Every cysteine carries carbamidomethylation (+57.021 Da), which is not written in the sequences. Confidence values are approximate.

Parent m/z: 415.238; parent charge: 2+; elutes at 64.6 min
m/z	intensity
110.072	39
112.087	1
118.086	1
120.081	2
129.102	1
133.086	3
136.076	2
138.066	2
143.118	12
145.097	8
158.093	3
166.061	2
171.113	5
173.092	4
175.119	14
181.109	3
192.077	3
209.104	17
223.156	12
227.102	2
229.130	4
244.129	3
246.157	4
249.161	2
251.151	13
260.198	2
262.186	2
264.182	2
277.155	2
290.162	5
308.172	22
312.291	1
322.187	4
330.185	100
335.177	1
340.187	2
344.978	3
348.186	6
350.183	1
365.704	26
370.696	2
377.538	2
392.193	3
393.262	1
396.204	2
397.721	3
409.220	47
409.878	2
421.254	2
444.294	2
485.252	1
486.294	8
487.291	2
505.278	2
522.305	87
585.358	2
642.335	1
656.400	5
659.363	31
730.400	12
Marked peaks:
  175.119 y1
  246.157 y2
  409.220 y3
  522.305 y4
  659.363 y5
  330.185 y5^2
  730.400 y6
  365.704 y6^2
  171.113 b2
  308.172 b3
  421.254 b4
  158.093 y1-NH3
  229.130 y2-NH3
  392.193 y3-NH3
  505.278 y4-NH3
  642.335 y5-NH3
  290.162 b3-H2O
  143.118 a2
  393.262 a4
  181.109 internal-AH-CO
  209.104 internal-AH
  223.156 internal-HL-CO
  249.161 internal-LY-CO
  251.151 internal-HL
  277.155 internal-LY
  322.187 internal-AHL
  485.252 internal-AHLY
  110.072 H immonium
  112.087 R-NH3 immonium
  136.076 Y immonium
Top candidate: VAHLYAR
Estimated probability: 99%
Chemical formula: C38H60N12O9
Protein match: Tudor-interacting repair regulator protein (NUDT16L1, Q9BRJ7)
Residues: 109-115
Organism: Homo sapiens
Neutral mass: 828.461 Da
Residues whose order the peaks leave open: none

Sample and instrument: organism=Homo sapiens. Precursor fragmentation: HCD.